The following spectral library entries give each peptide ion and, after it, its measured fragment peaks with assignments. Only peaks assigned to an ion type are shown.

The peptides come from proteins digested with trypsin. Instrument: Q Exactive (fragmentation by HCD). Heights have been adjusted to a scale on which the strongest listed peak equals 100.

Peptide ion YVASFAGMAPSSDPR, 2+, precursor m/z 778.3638
```text
(120.081,12) [F immonium]
(136.076,31) [Y immonium]
(175.121,19) [y1+]
(235.144,21) [a2+]
(254.114,45) [PSS-H2O internal]
(255.145,7) [y2-NH3+]
(263.139,11) [b2+]
(272.125,100) [PSS internal]
(272.171,95) [y2+]
(658.318,9) [y6+]
(729.365,6) [y7+]
(917.419,12) [y9+]
(988.455,7) [y10+]
```
Match confidence: 99%

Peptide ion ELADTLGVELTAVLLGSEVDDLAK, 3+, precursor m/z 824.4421
```text
(129.102,15) [y1-H2O+]
(130.086,11) [y1-NH3+]
(147.113,21) [y1+]
(201.124,7) [y2-NH3+]
(215.140,34) [a2+]
(217.082,7) [DT internal]
(218.150,17) [y2+]
(225.123,10) [b2-H2O+]
(243.135,17) [b2+]
(296.163,11) [b3-H2O+]
(300.155,8) [LAD internal]
(331.235,17) [y3+]
(344.149,8) [EVD internal]
(446.262,14) [y4+]
(561.291,15) [y5+]
(625.323,11) [b6-H2O+]
(660.359,17) [y6+]
(682.338,9) [b7-H2O+]
(789.401,11) [y7+]
(876.436,23) [y8+]
(933.455,100) [y9+]
(1046.546,39) [y10+]
(1124.597,13) [b11-H2O+]
(1159.625,12) [y11+]
```
Match confidence: 99%

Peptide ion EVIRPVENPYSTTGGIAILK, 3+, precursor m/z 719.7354
```text
(129.102,36) [y1-H2O+]
(130.086,15) [y1-NH3+]
(136.076,18) [Y immonium]
(147.113,19) [y1+]
(201.124,16) [a2+]
(229.117,7) [b2+]
(242.150,15) [GIA internal]
(260.197,17) [y2+]
(299.172,11) [GGIA internal]
(324.192,14) [b3-H2O+]
(373.281,13) [y3+]
(444.316,15) [y4+]
(480.294,9) [b4-H2O+]
(498.303,8) [b4+]
(509.269,8) [b9-NH3++]
(671.445,23) [y7+]
(676.420,7) [b6-H2O+]
(772.493,13) [y8+]
(805.455,10) [b7-H2O+]
(823.468,19) [b7+]
(873.544,15) [y9+]
(909.514,11) [a8+]
(919.500,14) [b8-H2O+]
(937.509,100) [b8+]
(960.574,41) [y10+]
```
Match confidence: 99%

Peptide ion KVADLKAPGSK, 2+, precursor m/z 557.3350
```text
(129.103,100) [y1-H2O+]
(130.087,12) [y1-NH3+]
(141.103,3) [AP-CO internal]
(147.113,15) [y1+]
(169.098,9) [AP internal]
(171.113,4) [VA internal]
(200.176,3) [a2+]
(210.161,4) [b2-H2O+]
(211.145,5) [b2-NH3+]
(216.135,3) [y2-H2O+]
(228.171,6) [b2+]
(234.146,7) [y2+]
(242.114,3) [PGS internal]
(242.187,3) [LK internal]
(286.140,3) [VAD internal]
(291.167,6) [y3+]
(294.182,5) [y6++]
(300.157,3) [ADL internal]
(350.723,3) [y7++]
(370.210,6) [y4-H2O+]
(388.220,45) [y4+]
(412.257,3) [b8++]
(414.236,4) [b4+]
(428.250,3) [ADLK internal]
(441.248,5) [y5-H2O+]
(443.756,7) [y9++]
(459.257,19) [y5+]
(587.353,5) [y6+]
(655.416,3) [b6+]
(700.436,10) [y7+]
(708.442,3) [b7-H2O+]
(726.455,4) [b7+]
(815.466,5) [y8+]
(886.501,26) [y9+]
(985.571,10) [y10+]
```
Match confidence: 99%

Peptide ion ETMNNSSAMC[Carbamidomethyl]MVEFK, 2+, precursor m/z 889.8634
```text
(120.081,11) [F immonium]
(129.102,57) [y1-H2O+]
(130.086,32) [y1-NH3+]
(147.113,62) [y1+]
(203.102,29) [a2+]
(213.087,72) [b2-H2O+]
(229.093,16) [NN internal]
(229.117,8) [VE internal]
(231.097,30) [b2+]
(246.091,38) [MN internal]
(276.171,10) [y2-H2O+]
(292.079,34) [MC[Carbamidomethyl] internal]
(294.181,100) [y2+]
(298.112,8) [NNS-H2O internal]
(316.126,9) [NNS internal]
(344.128,35) [b3-H2O+]
(363.115,10) [AMC[Carbamidomethyl] internal]
(391.148,18) [C[Carbamidomethyl]MV internal]
(405.213,88) [y3-H2O+]
(423.119,15) [MC[Carbamidomethyl]M internal]
(423.223,54) [y3+]
(520.188,17) [C[Carbamidomethyl]MVE internal]
(522.293,47) [y4+]
(572.210,11) [b5-H2O+]
(573.194,10) [b5-NH3+]
(653.335,37) [y5+]
(659.250,11) [b6-H2O+]
(813.363,47) [y6+]
(944.398,57) [y7+]
(1015.442,53) [y8+]
(1102.474,64) [y9+]
(1189.503,49) [y10+]
(1286.533,13) [y11-NH3+]
(1303.554,26) [y11+]
(1417.597,18) [y12+]
```
Match confidence: 99%

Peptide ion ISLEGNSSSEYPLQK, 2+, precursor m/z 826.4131
```text
(129.102,37) [y1-H2O+]
(130.086,19) [y1-NH3+]
(136.076,18) [Y immonium]
(147.113,25) [y1+]
(173.129,34) [a2+]
(183.113,16) [b2-H2O+]
(201.123,37) [b2+]
(257.162,14) [y2-H2O+]
(258.144,19) [y2-NH3+]
(275.171,18) [y2+]
(296.196,16) [b3-H2O+]
(339.203,14) [PLQ internal]
(485.308,100) [y4+]
(648.369,19) [y5+]
(777.405,8) [y6+]
(864.457,9) [y7+]
(951.487,8) [y8+]
(1038.505,14) [y9+]
(1209.580,19) [y11+]
```
Match confidence: 99%